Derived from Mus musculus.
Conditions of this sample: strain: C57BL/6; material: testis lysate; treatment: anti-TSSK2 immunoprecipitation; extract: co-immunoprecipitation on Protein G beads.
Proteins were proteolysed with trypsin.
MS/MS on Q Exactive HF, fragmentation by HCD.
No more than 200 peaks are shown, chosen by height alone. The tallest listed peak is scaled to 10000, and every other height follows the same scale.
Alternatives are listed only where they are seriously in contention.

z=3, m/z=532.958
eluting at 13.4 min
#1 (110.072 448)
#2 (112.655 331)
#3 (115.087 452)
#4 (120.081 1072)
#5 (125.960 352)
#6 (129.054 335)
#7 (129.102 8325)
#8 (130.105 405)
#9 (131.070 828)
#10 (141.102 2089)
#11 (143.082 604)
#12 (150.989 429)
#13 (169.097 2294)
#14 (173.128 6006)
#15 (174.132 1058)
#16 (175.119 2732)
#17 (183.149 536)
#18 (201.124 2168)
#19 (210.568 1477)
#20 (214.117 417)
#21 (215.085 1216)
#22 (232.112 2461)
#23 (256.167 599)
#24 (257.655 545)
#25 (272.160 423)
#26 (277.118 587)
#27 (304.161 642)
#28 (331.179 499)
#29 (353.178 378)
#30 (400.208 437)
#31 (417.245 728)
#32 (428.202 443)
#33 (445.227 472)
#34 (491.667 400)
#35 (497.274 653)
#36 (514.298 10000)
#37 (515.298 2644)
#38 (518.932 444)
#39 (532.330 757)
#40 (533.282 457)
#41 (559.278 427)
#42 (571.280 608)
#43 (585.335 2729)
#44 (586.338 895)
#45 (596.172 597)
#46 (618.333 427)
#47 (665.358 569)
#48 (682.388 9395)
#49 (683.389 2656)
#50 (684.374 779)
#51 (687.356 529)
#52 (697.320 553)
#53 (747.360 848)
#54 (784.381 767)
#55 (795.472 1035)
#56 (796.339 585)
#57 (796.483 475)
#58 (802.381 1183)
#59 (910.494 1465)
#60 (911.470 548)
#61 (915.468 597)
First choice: CKVNNKDLPAPIER (firm, 99%)
Modifications: none
Elemental formula: C68H117N21O21S
Bonds covered: 11 of 13
Measured neutral mass: 1595.852 Da
Order not fixed by the main ion series: C1-K2, N5-K6
What each peak is: y1 = 175.119; y2 = 304.161; y3 = 417.245; y4 = 514.298; y4^2 = 257.655; y5 = 585.335; y6 = 682.388; y7 = 795.472; y8 = 910.494; b2 = 232.112; b3 = 331.179; b4 = 445.227; b6 = 687.356; b7 = 802.381; b8 = 915.468; y4-NH3 = 497.274; y6-NH3 = 665.358; b2-NH3 = 215.085; b4-NH3 = 428.202; b7-H2O = 784.381; internal-PA-CO = 141.102; internal-PA = 169.097; internal-VN = 214.117; y4 M+1 = 515.298; y5 M+1 = 586.338; y6 M+1 = 683.389; y7 M+1 = 796.483